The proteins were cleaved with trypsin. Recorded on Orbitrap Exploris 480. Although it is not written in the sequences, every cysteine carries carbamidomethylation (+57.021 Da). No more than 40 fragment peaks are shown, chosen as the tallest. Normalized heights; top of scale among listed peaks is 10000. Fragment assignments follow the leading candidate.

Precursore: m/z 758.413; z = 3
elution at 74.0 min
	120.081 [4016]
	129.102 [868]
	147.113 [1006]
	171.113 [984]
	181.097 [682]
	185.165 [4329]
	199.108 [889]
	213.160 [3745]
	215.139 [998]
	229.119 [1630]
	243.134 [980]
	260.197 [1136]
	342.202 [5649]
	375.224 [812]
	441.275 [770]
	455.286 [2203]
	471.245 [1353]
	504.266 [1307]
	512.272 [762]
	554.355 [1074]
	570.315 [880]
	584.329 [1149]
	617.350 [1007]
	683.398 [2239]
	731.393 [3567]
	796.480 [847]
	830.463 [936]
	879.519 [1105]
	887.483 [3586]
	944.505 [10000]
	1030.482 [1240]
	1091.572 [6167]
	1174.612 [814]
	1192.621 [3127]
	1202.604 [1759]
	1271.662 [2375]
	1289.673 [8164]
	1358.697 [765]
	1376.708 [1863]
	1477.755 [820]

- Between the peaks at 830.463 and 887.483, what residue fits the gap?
  gap=57.020; residue=glycine (G); residue mass=57.021

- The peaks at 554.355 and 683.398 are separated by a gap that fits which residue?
  The observed gap, 129.043, agrees with the residue mass of glutamate (E), 129.043.

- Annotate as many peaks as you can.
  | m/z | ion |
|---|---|
| 120.08 | immonium F |
| 129.10 | y1-H2O |
| 147.11 | y1 |
| 171.11 | internal-PT-CO |
| 181.10 | internal-PT-H2O |
| 185.17 | a2 |
| 199.11 | internal-PT |
| 213.16 | b2 |
| 215.14 | internal-LT |
| 229.12 | internal-VE |
| 243.13 | internal-EI |
| 260.20 | y2 |
| 342.20 | b3 |
| 375.22 | y3 |
| 455.29 | b4 |
| 471.25 | internal-EIVE |
| 504.27 | y4 |
| 554.36 | b5 |
| 617.35 | y5 |
| 683.40 | b6 |
| 731.39 | y6 |
| 796.48 | b7 |
| 830.46 | y7 |
| 879.52 | b8-H2O |
| 887.48 | y8 |
| 944.51 | y9 |
| 1091.57 | y10 |
| 1174.61 | y11-H2O |
| 1192.62 | y11 |
| 1271.66 | y12-H2O |
| 1289.67 | y12 |
| 1358.70 | y13-H2O |
| 1376.71 | y13 |
| 1477.76 | y14 |

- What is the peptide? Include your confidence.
  IVEIVELTSPTFGGVNLEDIK
Confidence: 0.99
Alternatives: none

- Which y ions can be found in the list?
  y1, y2, y3, y4, y5, y6, y7, y8, y9, y10, y11, y12, y13 and y14.

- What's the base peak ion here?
  At m/z 944.505 the ion is y9, which denotes the last 9 residues (GGVNLEDIK), charge 1+.